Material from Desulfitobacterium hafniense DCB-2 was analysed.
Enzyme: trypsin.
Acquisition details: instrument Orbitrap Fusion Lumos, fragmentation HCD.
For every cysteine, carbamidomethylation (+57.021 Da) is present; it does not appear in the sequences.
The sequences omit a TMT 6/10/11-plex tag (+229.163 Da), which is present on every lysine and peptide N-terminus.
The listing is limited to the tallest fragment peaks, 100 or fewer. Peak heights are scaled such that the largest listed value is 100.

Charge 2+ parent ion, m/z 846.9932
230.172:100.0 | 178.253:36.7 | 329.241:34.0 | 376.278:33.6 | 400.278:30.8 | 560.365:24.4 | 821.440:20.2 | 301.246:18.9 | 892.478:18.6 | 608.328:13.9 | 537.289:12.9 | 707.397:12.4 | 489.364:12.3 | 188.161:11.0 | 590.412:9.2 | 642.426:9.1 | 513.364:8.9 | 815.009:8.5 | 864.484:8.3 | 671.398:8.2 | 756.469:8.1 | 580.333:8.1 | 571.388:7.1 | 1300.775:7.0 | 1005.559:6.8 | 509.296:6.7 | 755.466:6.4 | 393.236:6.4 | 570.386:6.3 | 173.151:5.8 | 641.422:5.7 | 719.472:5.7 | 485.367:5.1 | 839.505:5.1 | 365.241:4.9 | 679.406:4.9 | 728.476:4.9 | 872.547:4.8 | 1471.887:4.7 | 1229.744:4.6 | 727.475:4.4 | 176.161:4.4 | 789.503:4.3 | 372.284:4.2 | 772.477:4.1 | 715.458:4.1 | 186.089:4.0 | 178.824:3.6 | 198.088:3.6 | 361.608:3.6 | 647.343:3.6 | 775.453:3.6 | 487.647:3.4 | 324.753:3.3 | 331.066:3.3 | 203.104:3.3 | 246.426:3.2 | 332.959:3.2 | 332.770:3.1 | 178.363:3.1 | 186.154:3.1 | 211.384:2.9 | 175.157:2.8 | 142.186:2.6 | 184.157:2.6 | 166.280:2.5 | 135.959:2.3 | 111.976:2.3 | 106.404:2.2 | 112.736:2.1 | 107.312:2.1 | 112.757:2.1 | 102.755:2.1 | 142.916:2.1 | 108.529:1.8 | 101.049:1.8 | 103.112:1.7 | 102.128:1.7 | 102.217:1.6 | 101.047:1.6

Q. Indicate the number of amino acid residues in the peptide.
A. The peptide has 12 residues.

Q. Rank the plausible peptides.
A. YGSAVNALQPSK, probability 99%

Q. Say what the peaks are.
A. 376.278 -> y(1); 560.365 -> y(3); 872.547 -> y(6); 393.236 -> b(1); 537.289 -> b(3); 608.328 -> b(4); 707.397 -> b(5); 821.440 -> b(6); 892.478 -> b(7); 1005.559 -> b(8); 671.398 -> y(4)-NH3; 365.241 -> a(1); 509.296 -> a(3); 580.333 -> a(4); 679.406 -> a(5); 864.484 -> a(7); 230.172 -> tag ion

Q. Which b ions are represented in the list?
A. b1, b3, b4, b5, b6, b7 and b8.

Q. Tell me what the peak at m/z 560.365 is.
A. It is y(3) at m/z 560.365: the last 3 residues (PSK), charge 1+.

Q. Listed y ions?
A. y1, y3 and y6.